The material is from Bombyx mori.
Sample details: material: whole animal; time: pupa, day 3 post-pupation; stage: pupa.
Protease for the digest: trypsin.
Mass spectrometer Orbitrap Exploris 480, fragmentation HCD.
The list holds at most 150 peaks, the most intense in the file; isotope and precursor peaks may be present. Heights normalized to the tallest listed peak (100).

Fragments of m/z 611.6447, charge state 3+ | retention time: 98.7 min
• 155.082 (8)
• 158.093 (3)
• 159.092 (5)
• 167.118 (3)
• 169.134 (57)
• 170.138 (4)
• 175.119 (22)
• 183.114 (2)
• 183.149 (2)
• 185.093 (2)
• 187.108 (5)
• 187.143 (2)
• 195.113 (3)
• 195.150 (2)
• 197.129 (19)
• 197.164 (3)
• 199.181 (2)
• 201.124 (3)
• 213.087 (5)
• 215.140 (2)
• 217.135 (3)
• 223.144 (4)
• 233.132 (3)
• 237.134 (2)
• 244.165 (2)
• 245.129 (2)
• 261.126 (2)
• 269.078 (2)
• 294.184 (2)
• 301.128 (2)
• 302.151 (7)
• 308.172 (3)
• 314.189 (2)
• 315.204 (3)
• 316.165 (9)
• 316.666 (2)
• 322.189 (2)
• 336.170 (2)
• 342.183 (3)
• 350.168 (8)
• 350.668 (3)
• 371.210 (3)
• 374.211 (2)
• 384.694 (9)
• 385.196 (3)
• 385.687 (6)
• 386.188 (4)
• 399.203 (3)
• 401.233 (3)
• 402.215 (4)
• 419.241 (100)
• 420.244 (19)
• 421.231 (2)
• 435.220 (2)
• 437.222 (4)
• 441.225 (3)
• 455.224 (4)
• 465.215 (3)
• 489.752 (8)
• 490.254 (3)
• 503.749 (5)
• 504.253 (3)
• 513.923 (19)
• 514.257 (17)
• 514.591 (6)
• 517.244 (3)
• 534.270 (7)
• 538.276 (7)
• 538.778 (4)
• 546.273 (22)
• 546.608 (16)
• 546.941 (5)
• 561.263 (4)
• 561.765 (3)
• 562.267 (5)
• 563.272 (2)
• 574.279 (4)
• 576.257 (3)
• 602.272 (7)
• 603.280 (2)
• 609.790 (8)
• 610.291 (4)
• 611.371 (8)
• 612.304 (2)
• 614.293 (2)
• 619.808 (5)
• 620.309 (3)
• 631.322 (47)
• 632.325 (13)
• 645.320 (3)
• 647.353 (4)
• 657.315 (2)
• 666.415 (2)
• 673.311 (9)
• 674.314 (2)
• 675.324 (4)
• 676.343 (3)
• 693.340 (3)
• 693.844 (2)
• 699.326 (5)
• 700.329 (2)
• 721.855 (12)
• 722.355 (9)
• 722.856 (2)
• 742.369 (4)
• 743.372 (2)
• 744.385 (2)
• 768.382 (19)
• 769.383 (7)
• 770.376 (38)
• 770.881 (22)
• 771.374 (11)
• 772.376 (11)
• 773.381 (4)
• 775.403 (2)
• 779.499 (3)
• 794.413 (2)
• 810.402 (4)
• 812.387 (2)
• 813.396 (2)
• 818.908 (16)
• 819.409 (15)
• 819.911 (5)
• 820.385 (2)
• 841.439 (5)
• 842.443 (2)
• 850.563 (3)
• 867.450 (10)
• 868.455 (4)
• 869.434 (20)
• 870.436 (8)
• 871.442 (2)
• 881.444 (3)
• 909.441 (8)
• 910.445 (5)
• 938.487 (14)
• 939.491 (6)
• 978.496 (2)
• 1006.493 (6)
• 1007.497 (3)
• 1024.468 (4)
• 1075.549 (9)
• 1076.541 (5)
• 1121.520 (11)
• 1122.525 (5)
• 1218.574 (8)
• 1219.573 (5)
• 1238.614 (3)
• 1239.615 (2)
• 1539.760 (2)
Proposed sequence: PVPPGFYHAVHPDPFR
Probability correct: 0.99
Other contenders: nothing close
Chemical formula: C89H121N23O20
Calculated monoisotopic mass: 1831.9158 Da
Matched intensity: 69%
Cleavages seen: 14 of 15
Organism: Bombyx mori
Neutral mass: 1831.912 Da
Termini: one end was not made by the enzyme
Residues the ladder does not order: P1-V2
Peak identities: int PG (155.082), y1-NH3 (158.093), int PP-CO (167.118), a2 (169.134), a2 iso1 (170.138), y1 (175.119), int PD-CO (185.093), int PP (195.113), b2 (197.129), int PD (213.087), int PF-CO (217.135), int VH (237.134), int PF (245.129), b3 (294.184), int YH (301.128), int PGF (302.151), int HAV (308.172), y5(2+) (316.165), y5(2+) iso1 (316.666), y2 (322.189), y6(2+) (384.694), y6(2+) iso1 (385.196), int PPGF (399.203), y3-H2O (401.233), y3-NH3 (402.215), y3 (419.241), y3 iso1 (420.244), int PGFY (465.215), y13(3+) (513.923), y13(3+) iso1 (514.257), y13(3+) iso2 (514.591), y4-NH3 (517.244), y4 (534.270), y9(2+) (538.276), y9(2+) iso1 (538.778), y14(3+) (546.273), y14(3+) iso1 (546.608), y14(3+) iso2 (546.941), int PPGFY (562.267), int PPGFY iso1 (563.272), int PGFYH (602.272), int PGFYH iso1 (603.280), y5-NH3 (614.293), y10(2+) (619.808), y10(2+) iso1 (620.309), y5 (631.322), y5 iso1 (632.325), int PGFYHA (673.311), int PGFYHA iso1 (674.314), y11(2+) (693.340), y11(2+) iso1 (693.844), int PPGFYH (699.326), int PPGFYH iso1 (700.329), y12(2+) (721.855), y12(2+) iso1 (722.355), y12(2+) iso2 (722.856), y6 (768.382), y6 iso1 (769.383), y13(2+) (770.376), y13(2+) iso1 (770.881), y14(2+) (818.908), y14(2+) iso1 (819.409), y14(2+) iso2 (819.911), y7 (867.450), y7 iso1 (868.455), y8 (938.487), y8 iso1 (939.491), y9 (1075.549), y10 (1238.614), y10 iso1 (1239.615), y13 (1539.760)